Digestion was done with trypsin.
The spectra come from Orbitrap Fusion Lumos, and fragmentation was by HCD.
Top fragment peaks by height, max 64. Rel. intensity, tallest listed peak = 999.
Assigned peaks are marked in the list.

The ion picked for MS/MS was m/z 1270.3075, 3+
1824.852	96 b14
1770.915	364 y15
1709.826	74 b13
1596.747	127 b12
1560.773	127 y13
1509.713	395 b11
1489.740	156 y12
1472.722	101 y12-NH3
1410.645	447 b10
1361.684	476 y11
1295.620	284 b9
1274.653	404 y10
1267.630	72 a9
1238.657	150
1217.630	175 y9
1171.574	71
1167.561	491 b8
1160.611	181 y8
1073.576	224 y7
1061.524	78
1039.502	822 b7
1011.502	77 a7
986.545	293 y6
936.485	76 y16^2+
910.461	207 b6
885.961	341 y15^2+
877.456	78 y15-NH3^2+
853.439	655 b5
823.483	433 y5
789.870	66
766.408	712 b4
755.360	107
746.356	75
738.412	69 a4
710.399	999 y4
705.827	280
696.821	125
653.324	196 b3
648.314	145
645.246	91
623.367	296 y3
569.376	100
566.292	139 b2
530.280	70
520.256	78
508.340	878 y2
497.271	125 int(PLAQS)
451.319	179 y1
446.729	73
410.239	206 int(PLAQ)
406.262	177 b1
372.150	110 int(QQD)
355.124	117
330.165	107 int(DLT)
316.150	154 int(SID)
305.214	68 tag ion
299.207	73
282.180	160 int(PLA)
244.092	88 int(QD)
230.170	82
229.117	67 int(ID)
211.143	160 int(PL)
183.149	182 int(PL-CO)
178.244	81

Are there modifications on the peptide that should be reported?
Yes. Modification list: a TMTpro tag on the N-terminus, carbamidomethylation on C2 and a TMTpro tag on K31.

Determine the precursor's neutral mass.
By the relation M = (m/z − 1.00728) × 3, M is 3807.901 Da.

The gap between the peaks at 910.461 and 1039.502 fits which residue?
The distance between the peaks is 129.041, which fits the residue mass of glutamate (E), 129.043.

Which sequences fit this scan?
[TMTpro]-TC[Carbamidomethyl]SLSGEQQDVSIDLTPLAQSGGSSYISDGK[TMTpro]
How sure: almost certain

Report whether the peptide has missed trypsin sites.
There are none.

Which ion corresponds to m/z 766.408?
m/z 766.408 is b4: the first 4 residues (TCSL), charge 1+.

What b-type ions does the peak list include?
b1, b2, b3, b4, b5, b6, b7, b8, b9, b10, b11, b12, b13 and b14.